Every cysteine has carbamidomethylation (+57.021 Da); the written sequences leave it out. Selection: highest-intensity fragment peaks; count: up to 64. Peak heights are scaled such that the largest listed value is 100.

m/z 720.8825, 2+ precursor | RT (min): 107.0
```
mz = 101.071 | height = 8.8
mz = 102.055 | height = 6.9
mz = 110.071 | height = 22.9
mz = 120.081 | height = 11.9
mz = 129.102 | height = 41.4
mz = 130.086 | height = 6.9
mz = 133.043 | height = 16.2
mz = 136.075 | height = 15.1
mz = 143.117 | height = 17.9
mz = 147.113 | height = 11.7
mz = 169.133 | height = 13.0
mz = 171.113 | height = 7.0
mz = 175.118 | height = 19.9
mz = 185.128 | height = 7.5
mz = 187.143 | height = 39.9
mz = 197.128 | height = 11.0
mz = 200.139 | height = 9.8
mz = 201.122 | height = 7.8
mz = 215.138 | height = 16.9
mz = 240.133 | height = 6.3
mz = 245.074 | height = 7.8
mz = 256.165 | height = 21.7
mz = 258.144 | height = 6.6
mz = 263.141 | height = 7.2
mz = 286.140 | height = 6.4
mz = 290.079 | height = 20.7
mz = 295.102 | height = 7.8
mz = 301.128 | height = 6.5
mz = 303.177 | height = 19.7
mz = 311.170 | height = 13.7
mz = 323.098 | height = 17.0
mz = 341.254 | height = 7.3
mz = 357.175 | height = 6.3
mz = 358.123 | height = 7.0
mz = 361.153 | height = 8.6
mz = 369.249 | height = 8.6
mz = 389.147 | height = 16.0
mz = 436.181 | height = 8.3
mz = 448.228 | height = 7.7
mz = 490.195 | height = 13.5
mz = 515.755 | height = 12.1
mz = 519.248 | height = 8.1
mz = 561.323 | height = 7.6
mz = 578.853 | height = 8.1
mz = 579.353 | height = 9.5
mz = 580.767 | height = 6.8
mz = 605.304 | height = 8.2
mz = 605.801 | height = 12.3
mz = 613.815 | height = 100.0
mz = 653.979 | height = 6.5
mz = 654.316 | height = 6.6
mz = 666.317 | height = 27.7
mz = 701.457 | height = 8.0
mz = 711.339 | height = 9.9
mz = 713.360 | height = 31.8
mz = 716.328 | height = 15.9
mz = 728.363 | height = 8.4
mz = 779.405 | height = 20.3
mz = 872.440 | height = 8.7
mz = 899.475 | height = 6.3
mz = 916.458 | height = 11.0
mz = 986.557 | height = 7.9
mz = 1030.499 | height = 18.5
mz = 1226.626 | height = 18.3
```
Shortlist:
1) TLPVNHIFSEQR | 99%
Modified residues: none; Molecular formula: C64H101N19O19; Precursor mass error: -1.2 ppm; Bonds covered: 8 of 11; Source protein: Telomere-associated protein RIF1 (RIF1, Q5UIP0); Protein positions: 684-695; Protein's organism: Homo sapiens; Measured neutral mass: 1439.750 Da; Residues whose order the peaks leave open: T1-L2, P3-V4, S9-E10
Fragment annotation:
101.07,imm Q
102.06,imm E
110.07,imm H
120.08,imm F
175.12,y1
187.14,a2
197.13,b2-H2O
215.14,b2
303.18,y2
311.17,int PVN
448.23,int PVNH
515.76,y8(2+)
519.25,y4
605.30,y10-NH3(2+)
605.80,y10-NH3(2+) isotope
613.82,y10(2+)
666.32,y5
779.41,y6
916.46,y7
1030.50,y8
1226.63,y10

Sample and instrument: Species: Homo sapiens. Conditions of this sample: strain: K562; treatment: none (nuclear proteome); extract: nuclear extract, FASP digest; method: label-free, UPS2 spike-in. Fragmented by HCD.